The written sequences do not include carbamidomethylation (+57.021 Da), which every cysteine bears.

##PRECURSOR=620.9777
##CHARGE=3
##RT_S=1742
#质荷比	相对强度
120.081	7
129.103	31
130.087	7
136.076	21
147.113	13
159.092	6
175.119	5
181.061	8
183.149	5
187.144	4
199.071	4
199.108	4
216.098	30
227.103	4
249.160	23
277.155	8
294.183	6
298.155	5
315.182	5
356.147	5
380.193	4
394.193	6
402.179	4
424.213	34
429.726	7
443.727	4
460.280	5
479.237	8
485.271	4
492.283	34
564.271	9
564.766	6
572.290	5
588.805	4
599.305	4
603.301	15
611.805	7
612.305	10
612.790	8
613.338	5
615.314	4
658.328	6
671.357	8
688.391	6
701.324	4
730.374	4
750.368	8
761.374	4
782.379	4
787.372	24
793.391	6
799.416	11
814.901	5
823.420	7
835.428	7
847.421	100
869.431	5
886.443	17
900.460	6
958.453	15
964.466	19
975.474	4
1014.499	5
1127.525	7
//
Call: SQWKQEVQPEEPTFK, probability 99%
Mods: none
Elemental formula: C84H125N21O27
Precursor error: +3.2 ppm
Intensity explained: 66%
Bond coverage: 10 of 14
Observed mass: 1859.911 Da
Peaks accounted for:
m/z 847.42: y7
m/z 492.28: y4
m/z 424.21: y7(2+)
m/z 129.10: y1-H2O
m/z 216.10: b2
m/z 787.37: b6
m/z 886.44: b7
m/z 958.45: y8-NH3
m/z 147.11: y1
m/z 612.31: b10-H2O(2+) iso1
m/z 479.24: y8-H2O(2+)
m/z 277.16: y2-NH3
m/z 750.37: y6
m/z 611.81: b10-H2O(2+)
m/z 120.08: F immonium
m/z 823.42: y13(2+)
m/z 130.09: y1-NH3
m/z 294.18: y2
m/z 159.09: W immonium
m/z 658.33: b5
m/z 394.19: b6(2+)
m/z 814.90: y13-NH3(2+)
m/z 315.18: internal WK
m/z 356.15: internal PEE
m/z 869.43: b7-NH3
m/z 1014.50: b8
m/z 199.11: internal PT
m/z 227.10: internal PE
m/z 443.73: b7(2+)
m/z 975.47: y8
m/z 402.18: b3
m/z 485.27: internal KQEV
m/z 199.07: b2-NH3
m/z 730.37: y12(2+)

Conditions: Recorded for this sample: run type: standard. Fragmentation mode: HCD. The peptides are synthetic standards.